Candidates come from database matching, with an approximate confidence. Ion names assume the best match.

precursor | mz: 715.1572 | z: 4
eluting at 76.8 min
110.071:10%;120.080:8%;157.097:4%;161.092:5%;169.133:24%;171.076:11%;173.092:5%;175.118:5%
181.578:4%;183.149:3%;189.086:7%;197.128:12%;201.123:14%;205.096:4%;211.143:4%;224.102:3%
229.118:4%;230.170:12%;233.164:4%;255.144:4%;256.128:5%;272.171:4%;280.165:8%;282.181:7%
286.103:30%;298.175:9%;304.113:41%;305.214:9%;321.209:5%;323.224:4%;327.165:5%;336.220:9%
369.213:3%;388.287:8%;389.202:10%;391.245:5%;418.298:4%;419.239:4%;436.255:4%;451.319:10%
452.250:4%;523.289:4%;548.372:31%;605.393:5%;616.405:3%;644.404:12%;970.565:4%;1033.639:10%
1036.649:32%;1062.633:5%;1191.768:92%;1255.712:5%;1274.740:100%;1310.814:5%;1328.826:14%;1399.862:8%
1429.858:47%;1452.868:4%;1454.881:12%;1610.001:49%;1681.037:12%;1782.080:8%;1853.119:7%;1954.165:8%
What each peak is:
| m/z | ion |
|---|---|
| 451.319 | y1 +K(+304.21) |
| 548.372 | y2 +P |
| 1191.768 | y5 +PNK(+304.21) |
| 1328.826 | y6 +H |
| 1399.862 | y7 +A |
| 1610.001 | y9 +PL |
| 1681.037 | y10 +A |
| 1782.080 | y11 +T |
| 1853.119 | y12 +A |
| 1954.165 | y13 +T |
| 189.086 | b2 +TS |
| 304.113 | b3 +D |
| 171.076 | b2-H2O |
| 286.103 | b3-H2O |
| 161.092 | a2 |
| 169.133 | internal PV-CO |
| 173.092 | internal TA |
| 183.149 | internal PL-CO |
| 197.128 | internal PV |
| 201.123 | internal VT |
| 205.096 | internal FG |
| 211.143 | internal PL |
| 229.118 | internal DI |
| 280.165 | internal PVT-H2O |
| 282.181 | internal APL |
| 298.175 | internal PVT |
| 369.213 | internal PVTA |
| 419.239 | internal PLAH |
| 644.404 | internal PNK(+304.21) |
| 110.071 | immonium H |
| 120.080 | immonium F |
| 305.214 | whole tag |
Rank 1: TSDIFGSPVTATAPLAHPNK(+304.21)PK(+304.21)
How sure: high, 99%
Mods: a TMTpro tag on K20 and a TMTpro tag on K22; Calculated mass: 2856.5995 Da; Error: +0.1 ppm

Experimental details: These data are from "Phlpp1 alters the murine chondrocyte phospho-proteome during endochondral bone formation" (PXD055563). Source organism: Mus musculus. Recorded for this sample: material: chondrocytes; extract: total protein (unenriched); fraction: 09. Proteolysis: trypsin. The instrument was Orbitrap Fusion Lumos.